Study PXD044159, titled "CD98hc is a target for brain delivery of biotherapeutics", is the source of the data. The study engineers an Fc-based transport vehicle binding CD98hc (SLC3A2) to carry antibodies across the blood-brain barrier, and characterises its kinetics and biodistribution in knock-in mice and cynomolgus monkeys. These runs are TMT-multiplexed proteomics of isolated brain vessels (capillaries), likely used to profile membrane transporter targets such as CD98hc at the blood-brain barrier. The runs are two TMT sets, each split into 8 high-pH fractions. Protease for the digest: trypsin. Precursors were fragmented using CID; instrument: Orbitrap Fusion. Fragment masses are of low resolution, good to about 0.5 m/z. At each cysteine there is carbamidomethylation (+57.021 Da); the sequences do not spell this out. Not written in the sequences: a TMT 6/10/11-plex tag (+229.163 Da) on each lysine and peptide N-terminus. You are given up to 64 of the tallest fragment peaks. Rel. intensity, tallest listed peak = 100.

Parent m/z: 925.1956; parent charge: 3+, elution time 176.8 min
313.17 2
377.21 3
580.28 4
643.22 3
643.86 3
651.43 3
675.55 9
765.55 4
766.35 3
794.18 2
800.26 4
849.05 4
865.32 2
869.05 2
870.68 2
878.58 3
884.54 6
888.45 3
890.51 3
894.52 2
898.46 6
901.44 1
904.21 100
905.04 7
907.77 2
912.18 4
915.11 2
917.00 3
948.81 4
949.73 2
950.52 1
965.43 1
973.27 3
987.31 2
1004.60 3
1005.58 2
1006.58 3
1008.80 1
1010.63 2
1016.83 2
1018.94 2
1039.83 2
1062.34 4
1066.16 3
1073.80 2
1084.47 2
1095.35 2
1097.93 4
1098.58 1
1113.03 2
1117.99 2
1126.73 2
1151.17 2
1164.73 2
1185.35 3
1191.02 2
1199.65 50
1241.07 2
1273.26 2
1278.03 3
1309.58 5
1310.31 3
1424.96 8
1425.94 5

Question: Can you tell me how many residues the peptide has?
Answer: Its length is 22 residues.

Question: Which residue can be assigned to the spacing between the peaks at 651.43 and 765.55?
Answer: A gap of 114.12 fits asparagine (N), residue mass 114.04.

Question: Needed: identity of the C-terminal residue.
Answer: Lysine [K].

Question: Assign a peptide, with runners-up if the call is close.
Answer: {"M[Oxidation]PPPLPTRVDFSLAGALNAGFK": "90%"}

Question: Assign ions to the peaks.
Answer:
b1 377.21
y3 580.28
y4 651.43
b10²⁺ 675.55
y5 765.55
b13²⁺ 849.05
b14²⁺ 884.54
b15-H2O²⁺ 904.21
y8 1006.58
b18²⁺ 1062.34
b21²⁺ or y21²⁺ 1199.65
y12 1424.96
y12 M+1 1425.94

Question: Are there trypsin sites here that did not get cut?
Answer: Yes; the enzyme missed 1, after R8.